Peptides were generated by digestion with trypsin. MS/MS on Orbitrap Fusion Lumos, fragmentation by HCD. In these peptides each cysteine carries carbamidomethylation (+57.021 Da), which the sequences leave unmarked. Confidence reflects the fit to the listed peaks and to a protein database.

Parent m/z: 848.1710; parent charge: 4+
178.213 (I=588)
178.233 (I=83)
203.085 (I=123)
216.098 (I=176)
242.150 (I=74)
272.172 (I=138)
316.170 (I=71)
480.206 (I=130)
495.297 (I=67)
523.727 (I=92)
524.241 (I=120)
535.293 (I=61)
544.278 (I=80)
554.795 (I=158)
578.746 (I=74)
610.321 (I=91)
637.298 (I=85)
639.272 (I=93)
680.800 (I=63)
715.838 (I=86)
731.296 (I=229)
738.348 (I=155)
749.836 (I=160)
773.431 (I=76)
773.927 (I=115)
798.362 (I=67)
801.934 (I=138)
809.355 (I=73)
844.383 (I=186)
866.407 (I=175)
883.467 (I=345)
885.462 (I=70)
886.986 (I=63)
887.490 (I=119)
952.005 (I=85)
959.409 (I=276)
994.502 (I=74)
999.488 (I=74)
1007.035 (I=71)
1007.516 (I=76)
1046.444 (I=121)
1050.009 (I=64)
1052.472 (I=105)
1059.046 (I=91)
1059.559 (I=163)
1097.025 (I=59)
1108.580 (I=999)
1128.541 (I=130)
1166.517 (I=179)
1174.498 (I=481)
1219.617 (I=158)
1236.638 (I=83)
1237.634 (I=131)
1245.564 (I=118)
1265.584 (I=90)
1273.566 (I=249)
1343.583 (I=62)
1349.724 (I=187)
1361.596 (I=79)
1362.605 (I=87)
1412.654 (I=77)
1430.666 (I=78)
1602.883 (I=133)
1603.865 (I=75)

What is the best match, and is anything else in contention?
TREDNDLDSQVSQEGLGPVLQPQPK(+114.04)SYFK (very strong)

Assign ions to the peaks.
1108.580	y8
1174.498	b10
883.467	y6
959.409	b8
1273.566	b11
731.296	b6
1349.724	y10
844.383	b7
216.098	int(SQ)
1219.617	y9-NH3
554.795	y8^2
801.934	y13^2
1602.883	y13
480.206	b8^2
1046.444	b9
887.490	y15^2 M+1
773.927	y12^2 M+1
523.727	b9^2
610.321	y9-NH3^2
1059.046	y18^2
637.298	b11^2
1236.638	y9
544.278	y4
773.431	y12^2
578.746	b10-H2O^2
242.150	int(LQ)
994.502	y7-NH3
809.355	b14^2
1007.035	y17-NH3^2
886.986	y15^2
680.800	b12^2
1343.583	b12-NH3

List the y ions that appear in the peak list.
y4, y6, y8, y9, y10, y12, y13, y15 and y18.